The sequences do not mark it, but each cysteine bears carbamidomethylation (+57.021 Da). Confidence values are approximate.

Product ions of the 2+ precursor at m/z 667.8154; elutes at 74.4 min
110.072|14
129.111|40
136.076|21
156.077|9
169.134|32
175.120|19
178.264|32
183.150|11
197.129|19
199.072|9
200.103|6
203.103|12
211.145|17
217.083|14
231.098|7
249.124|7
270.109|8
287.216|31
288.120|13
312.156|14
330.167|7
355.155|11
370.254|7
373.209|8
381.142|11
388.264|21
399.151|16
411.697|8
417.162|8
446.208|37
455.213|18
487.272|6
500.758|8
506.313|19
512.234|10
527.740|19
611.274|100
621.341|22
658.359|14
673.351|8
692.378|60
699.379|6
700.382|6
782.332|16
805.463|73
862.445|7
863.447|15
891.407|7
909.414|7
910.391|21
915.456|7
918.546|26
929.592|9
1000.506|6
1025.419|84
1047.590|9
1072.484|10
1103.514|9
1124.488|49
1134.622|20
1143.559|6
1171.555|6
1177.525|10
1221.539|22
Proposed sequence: IPVDQDSEFER
Assignment confidence: secure
Modifications: none
Elemental formula: C57H87N15O22
Theoretical neutral mass: 1333.6150 Da
Backbone bonds with an ion: 6 of 10
Protein match: Plasmid partitioning protein RepBc (repBc, Q2K1S8)
Organism: Rhizobium etli
Ions assigned: y1+ at 175.120, y6+ at 782.332, y7+ at 910.391, y8+ at 1025.419, y9+ at 1124.488, y10+ at 1221.539, y10++ at 611.274, b2+ at 211.145, a2+ at 183.150, int. PVD at 312.156

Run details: Material from Rhizobium etli CFN 42 was analysed. Sample details: strain: CFN42; material: free-living cells; setting: free-living culture; time: 6 h growth; medium: minimal medium with ammonium chloride and succinate. Digestion enzyme: trypsin. How were the spectra acquired? On LTQ, using HCD.